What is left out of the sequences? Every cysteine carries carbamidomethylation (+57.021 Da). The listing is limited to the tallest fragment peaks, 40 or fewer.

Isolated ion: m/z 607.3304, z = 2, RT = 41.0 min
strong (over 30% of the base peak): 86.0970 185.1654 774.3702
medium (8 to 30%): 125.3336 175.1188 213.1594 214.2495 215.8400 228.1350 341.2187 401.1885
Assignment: LVAGVPSGTAGER - 0.90
Modified residues: none; Formula: C51H88N16O18; Theoretical neutral mass: 1212.6463 Da; Precursor error: -0.0 ppm; Intensity explained: 85%; Bonds covered: 4 of 12; Order taken from the database: L1-V2, A3-G4, P6-E12
Interpreted peaks: 86.10 -> imm L/I, 175.12 -> y1+, 185.17 -> a2+, 213.16 -> b2+, 228.14 -> int. VAG, 341.22 -> b4+, 774.37 -> y8+

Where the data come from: The origin of the sample is Microbacterium sp. LEw-1055. The sample: strain: Viu22. Cleavage enzyme: trypsin. MS instrument: Q Exactive HF.